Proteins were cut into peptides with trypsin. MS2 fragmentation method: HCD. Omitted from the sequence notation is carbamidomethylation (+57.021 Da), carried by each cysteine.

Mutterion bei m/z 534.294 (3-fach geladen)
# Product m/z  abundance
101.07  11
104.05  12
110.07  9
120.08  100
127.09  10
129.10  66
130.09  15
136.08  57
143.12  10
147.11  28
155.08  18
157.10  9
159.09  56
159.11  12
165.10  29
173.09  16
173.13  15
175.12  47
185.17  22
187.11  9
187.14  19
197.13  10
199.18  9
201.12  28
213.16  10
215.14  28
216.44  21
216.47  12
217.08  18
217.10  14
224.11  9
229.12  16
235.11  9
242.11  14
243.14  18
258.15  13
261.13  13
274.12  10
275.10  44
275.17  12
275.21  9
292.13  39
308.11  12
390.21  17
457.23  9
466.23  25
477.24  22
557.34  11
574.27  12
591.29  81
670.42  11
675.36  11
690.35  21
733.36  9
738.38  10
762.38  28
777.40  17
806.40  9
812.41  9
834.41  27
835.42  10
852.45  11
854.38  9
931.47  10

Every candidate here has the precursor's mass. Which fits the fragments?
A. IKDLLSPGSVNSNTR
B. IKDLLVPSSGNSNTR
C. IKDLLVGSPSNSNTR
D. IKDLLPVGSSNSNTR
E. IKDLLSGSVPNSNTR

Best fit: A
Number of matched b and y ions: 10 for A, 4 for B, 4 for C, 4 for D and 7 for E.

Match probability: 0.98
Interpreted peaks: 175.12 -> y(1) | 224.11 -> int. SPG-H2O | 242.11 -> int. SPG | 390.21 -> y(3) | 457.23 -> y(9)-H2O^2+ | 466.23 -> y(9)^2+ | 477.24 -> y(4) | 574.27 -> y(5)-NH3 | 591.29 -> y(5) | 670.42 -> b(6) | 690.35 -> y(6) | 777.40 -> y(7) | 834.41 -> y(8) | 931.47 -> y(9)